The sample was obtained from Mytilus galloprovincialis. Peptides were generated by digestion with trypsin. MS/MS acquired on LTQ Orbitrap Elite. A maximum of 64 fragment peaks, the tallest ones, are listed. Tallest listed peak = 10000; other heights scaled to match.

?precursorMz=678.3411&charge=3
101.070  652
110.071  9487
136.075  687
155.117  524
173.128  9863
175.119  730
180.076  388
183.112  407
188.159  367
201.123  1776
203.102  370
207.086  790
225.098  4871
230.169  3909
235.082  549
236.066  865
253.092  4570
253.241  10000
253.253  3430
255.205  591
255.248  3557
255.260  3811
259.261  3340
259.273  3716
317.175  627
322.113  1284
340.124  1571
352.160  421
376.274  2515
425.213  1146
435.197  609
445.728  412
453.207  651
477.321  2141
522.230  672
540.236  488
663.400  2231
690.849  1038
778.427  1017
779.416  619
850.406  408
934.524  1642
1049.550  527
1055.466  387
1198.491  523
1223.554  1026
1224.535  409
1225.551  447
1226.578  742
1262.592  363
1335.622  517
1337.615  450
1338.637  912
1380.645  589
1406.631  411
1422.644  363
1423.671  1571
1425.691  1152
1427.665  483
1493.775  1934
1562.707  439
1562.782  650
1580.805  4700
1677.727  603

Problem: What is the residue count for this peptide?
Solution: It contains 15 residues.

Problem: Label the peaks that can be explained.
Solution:
376.274,y1
477.321,y2
663.400,y3
778.427,y4
934.524,y5
1049.550,y6
690.849,y9^2
1493.775,y10
1580.805,y11
201.123,b2
453.207,b4
540.236,b5
1562.782,y11-H2O
183.112,b2-H2O
435.197,b4-H2O
522.230,b5-H2O
173.128,a2
425.213,a4
322.113,internal DHS-H2O
340.124,internal DHS
352.160,internal VDH
110.071,Imm-H
230.169,tag ion

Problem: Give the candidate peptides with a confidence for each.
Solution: TVDHSITTEDRDWTK(+229.16) - 99%